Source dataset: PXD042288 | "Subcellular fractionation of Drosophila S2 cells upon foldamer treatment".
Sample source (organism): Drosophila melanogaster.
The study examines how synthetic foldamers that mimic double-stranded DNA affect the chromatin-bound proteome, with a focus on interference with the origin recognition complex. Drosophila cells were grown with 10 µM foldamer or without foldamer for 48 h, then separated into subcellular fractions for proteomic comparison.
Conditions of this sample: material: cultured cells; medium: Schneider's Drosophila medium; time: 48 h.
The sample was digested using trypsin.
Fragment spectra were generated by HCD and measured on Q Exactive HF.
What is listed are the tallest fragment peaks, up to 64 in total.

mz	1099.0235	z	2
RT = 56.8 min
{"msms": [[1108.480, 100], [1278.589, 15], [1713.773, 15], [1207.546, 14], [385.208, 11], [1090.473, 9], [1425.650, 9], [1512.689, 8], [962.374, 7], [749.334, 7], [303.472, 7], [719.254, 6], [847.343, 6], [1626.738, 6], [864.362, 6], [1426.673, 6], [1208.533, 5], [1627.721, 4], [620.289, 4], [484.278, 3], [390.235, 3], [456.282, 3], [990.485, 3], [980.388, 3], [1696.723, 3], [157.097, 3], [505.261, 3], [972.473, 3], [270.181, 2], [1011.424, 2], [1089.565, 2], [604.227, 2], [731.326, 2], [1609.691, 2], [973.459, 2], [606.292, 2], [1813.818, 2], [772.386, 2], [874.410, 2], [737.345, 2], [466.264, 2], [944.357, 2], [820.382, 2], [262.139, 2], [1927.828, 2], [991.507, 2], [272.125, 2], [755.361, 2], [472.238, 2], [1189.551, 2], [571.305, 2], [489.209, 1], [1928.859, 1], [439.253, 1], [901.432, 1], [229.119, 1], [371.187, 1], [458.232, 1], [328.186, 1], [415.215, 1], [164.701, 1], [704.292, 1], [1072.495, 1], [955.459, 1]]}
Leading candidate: GVLDVSNSFAVPFDEDDKDK
Match confidence: almost certain
Modifications: none
Calculated mass: 2196.0223 Da
Organism: Drosophila melanogaster
Observed mass: 2196.032 Da
Fragment annotation:
157.097: b2+
229.119: int(LD)
262.139: y2+
270.181: b3+
328.186: int(VLD)
385.208: b4+
390.235: y3+
415.215: int(LDVS)
456.282: a5+
466.264: b5-H2O+
484.278: b5+
505.261: y4+
571.305: b6+
604.227: int(PFDED)
620.289: y5+
719.254: int(PFDEDD)
731.326: y6-H2O+
749.334: y6+
755.361: b8-NH3+
772.386: b8+
847.343: y7-NH3+
864.362: y7+
901.432: b9-H2O+
972.473: b10-H2O+
973.459: b10-NH3+
990.485: b10+
1011.424: y8+
1089.565: b11+
1090.473: y9-H2O+
1108.480: y9+
1189.551: y10-H2O+
1207.546: y10+
1278.589: y11+
1425.650: y12+
1512.689: y13+
1609.691: y14-NH3+
1626.738: y14+
1696.723: y15-NH3+
1713.773: y15+
1927.828: y17+